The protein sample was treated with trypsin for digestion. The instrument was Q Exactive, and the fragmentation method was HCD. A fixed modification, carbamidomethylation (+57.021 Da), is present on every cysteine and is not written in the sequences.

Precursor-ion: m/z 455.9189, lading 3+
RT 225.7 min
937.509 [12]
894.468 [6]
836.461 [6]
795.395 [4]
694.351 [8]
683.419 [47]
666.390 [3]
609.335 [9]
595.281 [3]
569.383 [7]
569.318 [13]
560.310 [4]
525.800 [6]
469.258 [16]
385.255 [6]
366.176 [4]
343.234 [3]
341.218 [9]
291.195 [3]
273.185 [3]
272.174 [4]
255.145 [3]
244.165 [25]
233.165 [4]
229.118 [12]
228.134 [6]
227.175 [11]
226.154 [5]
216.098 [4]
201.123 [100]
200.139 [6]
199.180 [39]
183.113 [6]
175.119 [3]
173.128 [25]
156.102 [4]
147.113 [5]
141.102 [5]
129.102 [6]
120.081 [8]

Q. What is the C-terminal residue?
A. Lysine, i.e. K.

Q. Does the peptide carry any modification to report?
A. The answer is no.

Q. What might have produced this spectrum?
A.
1) DLSLTNIHEVPK	99%

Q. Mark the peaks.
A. 129.102 y1-18, 147.113 y1, 200.139 internal-NI-28, 201.123 a2, 216.098 internal-TN, 226.154 y2-18, 228.134 internal-NI, 229.118 b2, 244.165 y2, 343.234 y3, 366.176 internal-HEV, 469.258 y8(2+), 525.800 y9(2+), 560.310 y10-18(2+), 569.318 y10(2+), 609.335 y5, 836.461 y7, 894.468 b8, 937.509 y8